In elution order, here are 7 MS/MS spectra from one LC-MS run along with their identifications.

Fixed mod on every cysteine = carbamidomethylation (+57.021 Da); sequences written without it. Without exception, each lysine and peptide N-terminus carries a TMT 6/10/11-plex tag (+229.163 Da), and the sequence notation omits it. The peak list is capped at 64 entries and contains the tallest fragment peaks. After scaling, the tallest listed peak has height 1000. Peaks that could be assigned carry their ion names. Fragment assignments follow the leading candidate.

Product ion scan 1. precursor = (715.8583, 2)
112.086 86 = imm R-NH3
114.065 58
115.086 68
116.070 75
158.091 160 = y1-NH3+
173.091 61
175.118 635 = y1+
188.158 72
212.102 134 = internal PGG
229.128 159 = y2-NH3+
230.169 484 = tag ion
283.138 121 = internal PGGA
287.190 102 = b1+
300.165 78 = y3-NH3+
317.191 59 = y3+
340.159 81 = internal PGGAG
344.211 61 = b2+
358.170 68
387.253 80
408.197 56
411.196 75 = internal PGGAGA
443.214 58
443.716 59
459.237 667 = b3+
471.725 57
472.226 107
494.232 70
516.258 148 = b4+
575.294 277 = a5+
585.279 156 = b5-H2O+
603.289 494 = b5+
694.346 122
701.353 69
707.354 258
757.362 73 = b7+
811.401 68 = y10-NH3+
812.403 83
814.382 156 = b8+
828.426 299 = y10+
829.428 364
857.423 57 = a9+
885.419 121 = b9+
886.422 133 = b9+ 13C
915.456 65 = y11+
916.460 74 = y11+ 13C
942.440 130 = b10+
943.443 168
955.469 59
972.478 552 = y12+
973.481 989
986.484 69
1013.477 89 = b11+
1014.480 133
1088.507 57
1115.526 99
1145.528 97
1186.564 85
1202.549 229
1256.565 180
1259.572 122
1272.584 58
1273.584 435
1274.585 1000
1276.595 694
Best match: GGDGSPGGAGATAAR
ID confidence: confident, 99%

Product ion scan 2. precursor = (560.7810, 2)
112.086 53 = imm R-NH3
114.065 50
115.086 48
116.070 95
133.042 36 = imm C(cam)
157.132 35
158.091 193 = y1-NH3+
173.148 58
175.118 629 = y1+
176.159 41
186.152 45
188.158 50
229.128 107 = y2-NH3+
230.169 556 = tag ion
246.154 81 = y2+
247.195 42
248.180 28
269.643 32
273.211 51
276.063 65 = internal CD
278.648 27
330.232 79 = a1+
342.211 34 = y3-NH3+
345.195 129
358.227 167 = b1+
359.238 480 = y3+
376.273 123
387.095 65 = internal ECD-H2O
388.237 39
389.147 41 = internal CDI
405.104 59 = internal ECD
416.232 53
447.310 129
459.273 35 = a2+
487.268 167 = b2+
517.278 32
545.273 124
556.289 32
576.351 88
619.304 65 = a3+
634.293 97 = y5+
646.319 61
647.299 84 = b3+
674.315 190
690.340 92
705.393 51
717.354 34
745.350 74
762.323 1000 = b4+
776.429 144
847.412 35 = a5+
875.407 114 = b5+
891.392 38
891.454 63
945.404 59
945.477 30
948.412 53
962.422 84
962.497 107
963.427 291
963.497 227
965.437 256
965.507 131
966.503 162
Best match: QECDIAR
ID confidence: confident, 99%

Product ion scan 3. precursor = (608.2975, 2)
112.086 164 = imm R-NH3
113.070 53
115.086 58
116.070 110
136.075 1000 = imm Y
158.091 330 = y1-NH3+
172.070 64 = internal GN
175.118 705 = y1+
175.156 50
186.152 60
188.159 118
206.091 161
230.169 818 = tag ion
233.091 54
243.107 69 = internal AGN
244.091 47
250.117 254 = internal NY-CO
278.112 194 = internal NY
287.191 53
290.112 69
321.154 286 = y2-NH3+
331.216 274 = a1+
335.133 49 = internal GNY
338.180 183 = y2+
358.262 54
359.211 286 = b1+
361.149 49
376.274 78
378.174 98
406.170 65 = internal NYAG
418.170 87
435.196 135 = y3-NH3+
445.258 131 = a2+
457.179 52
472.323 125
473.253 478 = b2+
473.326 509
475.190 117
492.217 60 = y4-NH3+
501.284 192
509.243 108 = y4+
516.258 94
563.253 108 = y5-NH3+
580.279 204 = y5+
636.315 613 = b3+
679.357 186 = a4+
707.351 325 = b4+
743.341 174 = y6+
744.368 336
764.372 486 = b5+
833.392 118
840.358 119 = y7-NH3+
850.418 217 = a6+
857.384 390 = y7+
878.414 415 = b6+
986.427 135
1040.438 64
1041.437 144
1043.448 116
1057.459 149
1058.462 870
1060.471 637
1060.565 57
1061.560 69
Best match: ENYAGNYR
ID confidence: confident, 99%

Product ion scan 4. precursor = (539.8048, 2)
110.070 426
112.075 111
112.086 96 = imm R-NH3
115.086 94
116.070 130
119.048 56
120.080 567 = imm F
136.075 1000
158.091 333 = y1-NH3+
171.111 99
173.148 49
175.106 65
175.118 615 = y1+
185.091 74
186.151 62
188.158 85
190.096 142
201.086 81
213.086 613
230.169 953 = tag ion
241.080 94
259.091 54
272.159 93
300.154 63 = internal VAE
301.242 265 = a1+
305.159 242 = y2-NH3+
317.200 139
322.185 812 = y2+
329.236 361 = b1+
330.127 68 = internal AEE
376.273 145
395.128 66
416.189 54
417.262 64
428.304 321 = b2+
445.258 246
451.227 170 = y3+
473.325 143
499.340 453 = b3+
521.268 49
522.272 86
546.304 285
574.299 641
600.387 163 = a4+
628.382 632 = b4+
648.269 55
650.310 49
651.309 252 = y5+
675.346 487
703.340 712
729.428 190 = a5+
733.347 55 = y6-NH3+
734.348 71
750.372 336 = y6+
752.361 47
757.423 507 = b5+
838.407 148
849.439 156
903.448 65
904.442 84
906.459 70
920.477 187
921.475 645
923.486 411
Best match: VVAEEFR
ID confidence: confident, 99%

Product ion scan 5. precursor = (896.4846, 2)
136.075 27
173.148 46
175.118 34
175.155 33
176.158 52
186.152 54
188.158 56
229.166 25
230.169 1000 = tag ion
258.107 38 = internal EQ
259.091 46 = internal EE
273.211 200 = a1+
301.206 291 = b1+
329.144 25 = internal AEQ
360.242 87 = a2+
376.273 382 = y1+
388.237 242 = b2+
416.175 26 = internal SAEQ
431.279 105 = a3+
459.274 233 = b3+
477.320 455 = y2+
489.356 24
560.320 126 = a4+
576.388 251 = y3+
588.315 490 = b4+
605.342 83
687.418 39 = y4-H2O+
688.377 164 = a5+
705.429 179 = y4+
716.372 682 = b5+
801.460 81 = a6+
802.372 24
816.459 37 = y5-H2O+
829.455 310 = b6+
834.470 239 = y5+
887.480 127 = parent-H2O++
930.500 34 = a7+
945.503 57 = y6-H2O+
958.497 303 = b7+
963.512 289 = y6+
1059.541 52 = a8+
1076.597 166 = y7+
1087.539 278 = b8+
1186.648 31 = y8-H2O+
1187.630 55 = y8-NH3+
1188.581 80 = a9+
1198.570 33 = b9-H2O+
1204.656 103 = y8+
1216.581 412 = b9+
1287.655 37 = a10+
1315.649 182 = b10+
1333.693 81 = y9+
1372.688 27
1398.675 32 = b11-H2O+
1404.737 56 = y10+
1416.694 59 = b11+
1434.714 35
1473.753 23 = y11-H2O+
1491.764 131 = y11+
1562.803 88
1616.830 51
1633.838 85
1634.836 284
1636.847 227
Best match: ASAEQIEEEVTK
ID confidence: confident, 99%

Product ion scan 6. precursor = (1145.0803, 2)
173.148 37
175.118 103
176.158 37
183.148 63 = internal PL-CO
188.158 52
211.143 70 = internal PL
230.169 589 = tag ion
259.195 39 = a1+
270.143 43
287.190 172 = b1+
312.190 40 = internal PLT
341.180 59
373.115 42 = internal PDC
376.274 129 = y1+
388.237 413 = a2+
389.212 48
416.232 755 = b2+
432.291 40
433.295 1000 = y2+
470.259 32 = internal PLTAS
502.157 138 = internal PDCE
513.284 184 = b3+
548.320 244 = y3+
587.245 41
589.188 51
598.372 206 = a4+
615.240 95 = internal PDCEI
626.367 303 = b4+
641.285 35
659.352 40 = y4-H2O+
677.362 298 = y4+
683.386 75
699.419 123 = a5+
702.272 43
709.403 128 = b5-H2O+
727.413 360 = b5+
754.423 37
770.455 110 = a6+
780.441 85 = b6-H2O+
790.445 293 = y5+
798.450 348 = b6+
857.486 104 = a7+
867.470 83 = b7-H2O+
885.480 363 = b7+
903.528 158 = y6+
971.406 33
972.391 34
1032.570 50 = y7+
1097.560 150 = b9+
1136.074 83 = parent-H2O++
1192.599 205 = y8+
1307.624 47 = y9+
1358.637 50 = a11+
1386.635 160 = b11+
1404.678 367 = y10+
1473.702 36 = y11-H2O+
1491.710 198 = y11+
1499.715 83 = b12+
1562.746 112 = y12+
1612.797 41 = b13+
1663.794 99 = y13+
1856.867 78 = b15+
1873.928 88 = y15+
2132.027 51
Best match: GEPLTASPDCEIIEDGK
ID confidence: confident, 99%

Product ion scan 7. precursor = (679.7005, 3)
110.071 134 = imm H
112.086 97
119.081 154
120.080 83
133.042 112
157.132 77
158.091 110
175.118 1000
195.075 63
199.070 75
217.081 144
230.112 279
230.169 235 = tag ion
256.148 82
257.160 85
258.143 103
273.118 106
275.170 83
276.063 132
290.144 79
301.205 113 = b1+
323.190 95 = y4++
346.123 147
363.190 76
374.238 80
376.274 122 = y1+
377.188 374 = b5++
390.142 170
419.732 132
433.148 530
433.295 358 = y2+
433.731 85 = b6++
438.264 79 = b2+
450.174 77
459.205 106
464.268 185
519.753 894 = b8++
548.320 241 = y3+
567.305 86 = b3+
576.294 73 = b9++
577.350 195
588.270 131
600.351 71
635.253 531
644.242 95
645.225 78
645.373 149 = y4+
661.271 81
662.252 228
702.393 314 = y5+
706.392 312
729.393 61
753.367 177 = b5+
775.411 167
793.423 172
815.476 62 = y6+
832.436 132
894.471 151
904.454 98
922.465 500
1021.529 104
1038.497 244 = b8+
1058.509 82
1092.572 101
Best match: AHEGEIGDLALGPDGK
ID confidence: confident, 99%

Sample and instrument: Peptides were generated by digestion with trypsin. Fragmentation | HCD.